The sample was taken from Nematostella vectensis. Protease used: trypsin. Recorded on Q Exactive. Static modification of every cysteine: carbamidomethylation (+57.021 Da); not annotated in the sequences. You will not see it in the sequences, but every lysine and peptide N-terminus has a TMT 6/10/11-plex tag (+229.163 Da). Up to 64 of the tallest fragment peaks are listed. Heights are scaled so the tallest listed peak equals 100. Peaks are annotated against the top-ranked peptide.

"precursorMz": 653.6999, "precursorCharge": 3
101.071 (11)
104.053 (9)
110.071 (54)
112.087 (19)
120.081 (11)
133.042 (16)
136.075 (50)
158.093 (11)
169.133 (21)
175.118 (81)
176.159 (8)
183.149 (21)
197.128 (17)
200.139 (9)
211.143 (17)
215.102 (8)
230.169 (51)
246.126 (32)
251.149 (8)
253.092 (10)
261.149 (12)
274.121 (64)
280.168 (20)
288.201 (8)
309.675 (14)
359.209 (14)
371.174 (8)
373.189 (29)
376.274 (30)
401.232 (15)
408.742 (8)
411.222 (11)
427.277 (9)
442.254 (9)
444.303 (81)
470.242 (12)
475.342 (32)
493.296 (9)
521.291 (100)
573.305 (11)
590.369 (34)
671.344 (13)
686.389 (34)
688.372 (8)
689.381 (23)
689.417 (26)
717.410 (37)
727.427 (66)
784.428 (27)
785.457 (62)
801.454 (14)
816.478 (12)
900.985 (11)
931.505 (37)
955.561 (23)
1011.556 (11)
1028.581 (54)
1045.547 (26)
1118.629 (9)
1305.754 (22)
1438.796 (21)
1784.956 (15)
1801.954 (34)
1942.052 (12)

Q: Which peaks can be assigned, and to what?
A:
mz,ion
175.118,y1
444.303,y3
280.168,y4++
688.372,y5
801.454,y6
401.232,y6++
1028.581,y8
1438.796,y12
521.291,b2
717.410,b4
816.478,b5
931.505,b6
1045.547,b7
1784.956,b13
158.093,y1-NH3
427.277,y3-NH3
671.344,y5-NH3
784.428,y6-NH3
1011.556,y8-NH3
493.296,a2
689.417,a4
169.133,internal PV-CO
197.128,internal PV
215.102,internal VD
411.222,internal PVVD
101.071,Q immonium
112.087,R-NH3 immonium
136.075,Y immonium
230.169,intact tag

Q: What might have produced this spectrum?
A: YQPVVDNILEDLRR
ID confidence: 99%

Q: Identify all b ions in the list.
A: b2, b4, b5, b6, b7 and b13.

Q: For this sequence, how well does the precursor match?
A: Computed m/z 653.7002, giving -0.5 ppm error.

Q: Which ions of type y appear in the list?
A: y1, y3, y4, y5, y6, y8 and y12.

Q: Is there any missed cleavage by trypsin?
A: Missed sites: 1, after R13.